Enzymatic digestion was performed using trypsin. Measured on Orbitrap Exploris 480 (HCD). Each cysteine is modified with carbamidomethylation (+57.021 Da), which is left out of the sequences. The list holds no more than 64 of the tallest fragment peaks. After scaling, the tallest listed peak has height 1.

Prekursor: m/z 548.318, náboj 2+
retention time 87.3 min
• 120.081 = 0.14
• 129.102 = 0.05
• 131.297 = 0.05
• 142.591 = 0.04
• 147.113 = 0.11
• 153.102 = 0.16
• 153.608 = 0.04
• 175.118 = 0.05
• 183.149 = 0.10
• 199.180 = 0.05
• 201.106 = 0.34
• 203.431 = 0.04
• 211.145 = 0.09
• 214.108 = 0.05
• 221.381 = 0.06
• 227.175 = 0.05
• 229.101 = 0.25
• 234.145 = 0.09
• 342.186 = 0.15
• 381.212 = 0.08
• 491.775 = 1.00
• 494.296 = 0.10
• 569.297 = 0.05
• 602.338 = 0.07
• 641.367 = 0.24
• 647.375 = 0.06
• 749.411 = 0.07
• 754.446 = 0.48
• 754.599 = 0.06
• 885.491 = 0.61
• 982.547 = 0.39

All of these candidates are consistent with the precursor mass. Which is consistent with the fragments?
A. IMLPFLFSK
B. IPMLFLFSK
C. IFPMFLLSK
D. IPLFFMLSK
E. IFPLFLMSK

B, namely IPMLFLFSK.

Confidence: confident
Interpreted peaks: F immonium 120.08; y1-H2O 129.10; y1 147.11; a2 183.15; internal PM-CO 201.11; b2 211.15; internal PM 229.10; y2 234.15; b3 342.19; y3 381.21; y8²⁺ 491.78; y4 494.30; b5 602.34; y5 641.37; internal PMLFLF 749.41; y6 754.45; y7 885.49; y8 982.55